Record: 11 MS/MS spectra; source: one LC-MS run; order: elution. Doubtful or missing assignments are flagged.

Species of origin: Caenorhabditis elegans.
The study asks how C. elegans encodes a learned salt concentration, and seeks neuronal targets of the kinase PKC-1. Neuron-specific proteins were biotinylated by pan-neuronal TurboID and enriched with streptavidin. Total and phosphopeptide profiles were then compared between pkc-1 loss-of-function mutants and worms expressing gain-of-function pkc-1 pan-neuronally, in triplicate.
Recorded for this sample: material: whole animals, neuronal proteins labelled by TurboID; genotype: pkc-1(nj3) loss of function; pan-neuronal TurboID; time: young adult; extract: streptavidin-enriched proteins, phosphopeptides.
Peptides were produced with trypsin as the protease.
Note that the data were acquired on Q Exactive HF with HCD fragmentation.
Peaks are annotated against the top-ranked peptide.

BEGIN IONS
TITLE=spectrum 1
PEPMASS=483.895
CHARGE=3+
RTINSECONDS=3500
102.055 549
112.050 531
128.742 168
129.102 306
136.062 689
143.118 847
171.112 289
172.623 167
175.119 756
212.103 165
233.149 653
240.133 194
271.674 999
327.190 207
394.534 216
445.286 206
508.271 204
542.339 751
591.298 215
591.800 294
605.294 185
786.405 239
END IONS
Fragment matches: 102.055 imm. E, 143.118 a2, 171.112 b2, 175.119 y1, 240.133 b3-H3PO4, 271.674 y5^2+, 327.190 y6-H2O^2+, 445.286 y4, 542.339 y5, 591.298 y11-H3PO4^2+, 591.800 y11-H3PO4^2+ iso1, 786.405 y7
Interpretation: AVS[+79.9663]PTQDEPAAKR [0.95]

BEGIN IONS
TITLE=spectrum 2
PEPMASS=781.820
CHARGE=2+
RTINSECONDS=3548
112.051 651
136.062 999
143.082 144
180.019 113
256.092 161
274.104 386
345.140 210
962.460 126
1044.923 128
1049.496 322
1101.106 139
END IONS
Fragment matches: 256.092 b3-H2O, 274.104 b3, 345.140 b4, 962.460 y9-H3PO4, 1049.496 y10-H3PO4
Interpretation: ASDAASS[+79.9663]STSINSER [0.25]; or ASDAASSS[+79.9663]TSINSER [0.20]; or ASDAASSSTSINS[+79.9663]ER [0.15]; or ASDAASSSTS[+79.9663]INSER [0.15]
The fragments leave the site open.

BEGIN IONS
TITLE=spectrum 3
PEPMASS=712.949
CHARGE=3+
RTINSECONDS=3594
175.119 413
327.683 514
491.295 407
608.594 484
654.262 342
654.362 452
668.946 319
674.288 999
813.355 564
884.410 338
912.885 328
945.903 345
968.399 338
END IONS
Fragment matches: 175.119 y1, 327.683 y5^2+, 491.295 y4, 654.362 y5, 813.355 y13^2+, 884.410 y7, 912.885 y15-NH3^2+
Interpretation: NT[+79.9663]SEPREDDEDDYSTKR [0.55]; or NTS[+79.9663]EPREDDEDDYSTKR [0.35]
The fragments leave the site open.

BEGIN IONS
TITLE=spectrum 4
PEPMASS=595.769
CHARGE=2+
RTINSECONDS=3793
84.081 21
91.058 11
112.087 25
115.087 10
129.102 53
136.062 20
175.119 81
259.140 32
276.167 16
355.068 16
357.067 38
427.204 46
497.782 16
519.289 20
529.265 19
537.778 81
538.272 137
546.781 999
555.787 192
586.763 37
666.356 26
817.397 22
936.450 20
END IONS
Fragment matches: 112.087 imm. R-NH3, 175.119 y1, 259.140 y2-NH3, 276.167 y2, 427.204 b4-H3PO4, 519.289 y5, 546.781 precursor-H3PO4^2+, 586.763 precursor-H2O^2+, 666.356 y6, 817.397 b8-H3PO4, 936.450 y9-H3PO4
Interpretation: RSNS[+79.9663]FSGVTR [0.60]; or RS[+79.9663]NSFSGVTR [0.40]
The fragments leave the site open.

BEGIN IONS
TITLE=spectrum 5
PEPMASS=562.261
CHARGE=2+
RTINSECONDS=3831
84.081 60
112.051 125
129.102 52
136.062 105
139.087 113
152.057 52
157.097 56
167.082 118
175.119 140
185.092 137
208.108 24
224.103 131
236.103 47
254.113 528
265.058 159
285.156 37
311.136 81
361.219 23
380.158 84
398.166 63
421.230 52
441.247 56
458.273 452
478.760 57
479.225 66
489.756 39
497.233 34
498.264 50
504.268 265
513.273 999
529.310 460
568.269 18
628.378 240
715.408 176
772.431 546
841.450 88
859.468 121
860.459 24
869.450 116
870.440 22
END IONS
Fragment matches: 157.097 int. PS-CO, 167.082 b2-H3PO4, 175.119 y1, 185.092 int. PS, 254.113 b3-H3PO4, 265.058 b2, 311.136 b4-H3PO4, 361.219 y3, 398.166 b5-H3PO4, 421.230 y9-H2O^2+, 441.247 y4-NH3, 458.273 y4, 478.760 y10^2+, 497.233 b6-H3PO4, 513.273 precursor-H3PO4^2+, 529.310 y5, 568.269 b7-H3PO4, 628.378 y6, 715.408 y7, 772.431 y8, 841.450 y9-H2O, 859.468 y9
Interpretation: S[+79.9663]PSGSVAPSVR [0.98]

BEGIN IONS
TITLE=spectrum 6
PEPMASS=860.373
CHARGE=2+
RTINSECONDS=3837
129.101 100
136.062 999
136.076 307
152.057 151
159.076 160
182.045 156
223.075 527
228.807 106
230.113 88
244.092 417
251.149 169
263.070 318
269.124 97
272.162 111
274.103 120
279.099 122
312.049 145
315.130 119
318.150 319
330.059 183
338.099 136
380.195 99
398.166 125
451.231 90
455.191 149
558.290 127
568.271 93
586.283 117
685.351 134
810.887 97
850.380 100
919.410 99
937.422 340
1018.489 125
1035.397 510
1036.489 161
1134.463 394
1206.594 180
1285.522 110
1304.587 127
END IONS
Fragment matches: 129.101 y1-H2O, 159.076 a2, 230.113 int. GAT, 244.092 b3, 272.162 int. TGI, 315.130 b4, 398.166 b5-H2O, 455.191 b6-H2O, 558.290 a7, 568.271 b7-H2O, 586.283 b7, 685.351 b8, 937.422 y10-H3PO4, 1035.397 y10, 1036.489 y11-H3PO4, 1134.463 y11, 1206.594 y13-H3PO4
Interpretation: ADGATGIVSSSNSSTAS[+79.9663]K [0.35]; or ADGATGIVSSSNSS[+79.9663]TASK [0.15]; or ADGATGIVSSSNSST[+79.9663]ASK [0.10]; or ADGATGIVSSSNS[+79.9663]STASK [0.10]
The fragments leave the site open.

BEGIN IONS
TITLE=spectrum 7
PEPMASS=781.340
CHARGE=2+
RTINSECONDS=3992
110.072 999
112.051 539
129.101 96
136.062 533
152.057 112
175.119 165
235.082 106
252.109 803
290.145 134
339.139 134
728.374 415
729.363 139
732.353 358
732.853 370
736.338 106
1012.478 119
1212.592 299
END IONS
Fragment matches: 110.072 imm. H, 175.119 y1, 235.082 b2-NH3, 252.109 b2, 290.145 y2, 339.139 b3, 728.374 y6, 732.353 precursor-H3PO4^2+, 732.853 precursor-H3PO4^2+ iso1, 736.338 b8-H3PO4, 1012.478 y10-H3PO4, 1212.592 y12-H3PO4
Interpretation: HNSISAGS[+79.9663]PLNNDR [0.60]; or HNSIS[+79.9663]AGSPLNNDR [0.25]
The fragments leave the site open.

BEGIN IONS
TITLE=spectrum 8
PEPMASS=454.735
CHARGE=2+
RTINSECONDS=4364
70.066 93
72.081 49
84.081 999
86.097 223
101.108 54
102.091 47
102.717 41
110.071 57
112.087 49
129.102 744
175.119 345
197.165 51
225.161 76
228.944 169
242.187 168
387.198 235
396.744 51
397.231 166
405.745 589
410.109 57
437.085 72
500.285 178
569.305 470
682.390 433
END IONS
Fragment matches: 70.066 imm. P, 84.081 imm. K-NH3, 86.097 imm. L/I, 101.108 a1, 112.087 imm. R-NH3, 175.119 y1, 225.161 b2-NH3, 242.187 b2, 387.198 y3, 405.745 precursor-H3PO4^2+, 500.285 y4, 569.305 y5-H3PO4, 682.390 y6-H3PO4
Interpretation: KLS[+79.9663]IPDR [0.99]

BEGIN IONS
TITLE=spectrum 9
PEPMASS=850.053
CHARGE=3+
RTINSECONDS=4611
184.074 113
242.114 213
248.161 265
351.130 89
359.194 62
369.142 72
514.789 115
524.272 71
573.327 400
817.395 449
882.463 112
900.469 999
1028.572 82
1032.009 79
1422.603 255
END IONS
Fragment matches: 242.114 b3-H2O, 248.161 y2, 359.194 y3-H2O, 369.142 b8-H2O^2+, 514.789 y9^2+, 524.272 int. PTEPV, 573.327 y5, 817.395 precursor-H3PO4^3+, 882.463 y8-H2O, 900.469 y8, 1028.572 y9, 1422.603 b14-H3PO4
Interpretation: GTTEGGDHLS[+79.9663]NEELKPTEPVETK [0.30]; or GT[+79.9663]TEGGDHLSNEELKPTEPVETK [0.15]; or GTT[+79.9663]EGGDHLSNEELKPTEPVETK [0.15]
The fragments leave the site open.

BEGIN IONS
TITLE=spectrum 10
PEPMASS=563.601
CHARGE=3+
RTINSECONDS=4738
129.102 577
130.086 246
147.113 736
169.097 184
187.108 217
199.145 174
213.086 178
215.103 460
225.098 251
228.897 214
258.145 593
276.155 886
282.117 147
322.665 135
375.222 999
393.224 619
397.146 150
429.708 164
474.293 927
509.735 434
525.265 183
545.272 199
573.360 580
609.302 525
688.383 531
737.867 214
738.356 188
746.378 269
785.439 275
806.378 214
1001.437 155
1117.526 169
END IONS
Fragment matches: 129.102 y1-H2O, 130.086 y1-NH3, 147.113 y1, 187.108 a2, 199.145 int. VV, 213.086 int. PD, 215.103 b2, 225.098 int. SH, 258.145 y2-H2O, 276.155 y2, 375.222 y3, 393.224 y7^2+, 397.146 int. DSHG, 474.293 y4, 509.735 b10-H3PO4^2+, 573.360 y5, 609.302 b6, 688.383 y6, 746.378 y14-H3PO4^2+, 785.439 y7, 806.378 b8-H3PO4, 1117.526 b11-H3PO4
Interpretation: VDSHGLQS[+79.9663]PDVVVEK [0.98]

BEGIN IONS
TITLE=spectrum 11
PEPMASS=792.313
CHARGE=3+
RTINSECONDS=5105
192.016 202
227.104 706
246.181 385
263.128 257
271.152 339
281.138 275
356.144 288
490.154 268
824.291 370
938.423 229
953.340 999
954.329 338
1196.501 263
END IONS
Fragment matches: 227.104 int. EP, 246.181 y2, 271.152 b2, 356.144 int. EPE, 824.291 b6, 938.423 y8, 953.340 b7, 1196.501 y10
Interpretation: RNT[+79.9663]DEQEPEEEEDDAFDVK [0.90]